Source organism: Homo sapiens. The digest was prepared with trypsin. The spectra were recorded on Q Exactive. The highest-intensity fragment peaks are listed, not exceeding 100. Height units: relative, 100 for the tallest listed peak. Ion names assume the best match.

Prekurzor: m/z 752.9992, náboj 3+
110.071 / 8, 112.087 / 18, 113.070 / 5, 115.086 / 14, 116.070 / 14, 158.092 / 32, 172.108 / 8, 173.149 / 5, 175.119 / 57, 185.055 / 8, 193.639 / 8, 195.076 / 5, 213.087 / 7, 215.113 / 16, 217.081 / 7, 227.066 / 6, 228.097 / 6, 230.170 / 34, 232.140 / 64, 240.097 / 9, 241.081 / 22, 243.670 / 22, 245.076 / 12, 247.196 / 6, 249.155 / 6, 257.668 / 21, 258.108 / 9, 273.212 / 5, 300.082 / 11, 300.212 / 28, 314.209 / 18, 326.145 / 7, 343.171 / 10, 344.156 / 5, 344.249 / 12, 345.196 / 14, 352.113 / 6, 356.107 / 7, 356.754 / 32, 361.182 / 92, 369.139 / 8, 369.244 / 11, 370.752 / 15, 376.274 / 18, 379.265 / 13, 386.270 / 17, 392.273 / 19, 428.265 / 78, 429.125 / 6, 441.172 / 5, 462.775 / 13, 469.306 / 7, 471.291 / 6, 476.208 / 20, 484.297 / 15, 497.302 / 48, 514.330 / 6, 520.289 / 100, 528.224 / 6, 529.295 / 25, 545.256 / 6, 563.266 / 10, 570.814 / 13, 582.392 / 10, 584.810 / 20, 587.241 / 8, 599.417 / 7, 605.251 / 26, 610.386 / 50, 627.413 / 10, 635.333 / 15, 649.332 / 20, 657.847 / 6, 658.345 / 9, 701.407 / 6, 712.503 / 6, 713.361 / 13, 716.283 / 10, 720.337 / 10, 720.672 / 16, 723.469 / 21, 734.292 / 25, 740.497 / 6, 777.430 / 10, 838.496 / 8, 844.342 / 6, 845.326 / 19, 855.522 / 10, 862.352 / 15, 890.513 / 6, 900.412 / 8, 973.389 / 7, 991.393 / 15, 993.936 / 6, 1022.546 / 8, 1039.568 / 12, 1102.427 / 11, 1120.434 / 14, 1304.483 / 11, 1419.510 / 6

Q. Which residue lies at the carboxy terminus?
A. The residue is arginine (R).

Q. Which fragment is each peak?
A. y_1 +R at 175.119, y_2 +G at 232.140, y_3 +E at 361.182, y_4 +D at 476.208, y_5 +E at 605.251, y_6 +E at 734.292, y_7 +Q at 862.352, y_8 +E at 991.393, y_9 +E at 1120.434, b_1 +(tmt)-R at 386.270, b_1^2 at 193.639, b_2 +Q at 514.330, b_2^2 at 257.668, b_3 +L at 627.413, b_3^2 at 314.209, b_4 +L at 740.497, b_4^2 at 370.752, b_5 +D at 855.522, b_5^2 at 428.265, y_1-NH3 at 158.092, y_2-NH3 at 215.113, y_3-H2O at 343.171, y_3-NH3 at 344.156, y_5-H2O at 587.241, y_6-H2O at 716.283, y_7-H2O at 844.342, y_7-NH3 at 845.326, y_8-H2O at 973.389, y_9-H2O at 1102.427, y_11-H3PO4 at 1304.483, y_12-H3PO4 at 1419.510, b_2-NH3 at 497.302, b_2-NH3^2 at 249.155, b_3-NH3 at 610.386, b_4-NH3 at 723.469, b_5-NH3 at 838.496, b_6-H3PO4^2 at 462.775, b_7-H3PO4 at 1039.568, b_7-H3PO4^2 at 520.289, b_8-H3PO4^2 at 584.810, b_9-H3PO4^2 at 649.332, b_10-H3PO4^2 at 713.361, a_3 at 599.417, a_4 at 712.503, prec-H3PO4^3 at 720.337, DE-CO internal at 217.081, DE-H2O internal at 227.066, EQ-H2O internal at 240.097, DE internal at 245.076, EQ internal at 258.108, R-NH3 immonium at 112.087, whole tag at 230.170, prec-H3PO4^3 13C at 720.672

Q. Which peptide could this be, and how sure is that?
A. (tmt)-RQLLDS(ph)DEEQEEDEGR
Estimated confidence: 99%

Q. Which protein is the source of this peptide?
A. Protein timeless homolog (TIMELESS, Q9UNS1), residues 1168 to 1183.

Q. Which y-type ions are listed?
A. y1, y2, y3, y4, y5, y6, y7, y8 and y9.

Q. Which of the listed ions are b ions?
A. b1, b2, b3, b4 and b5.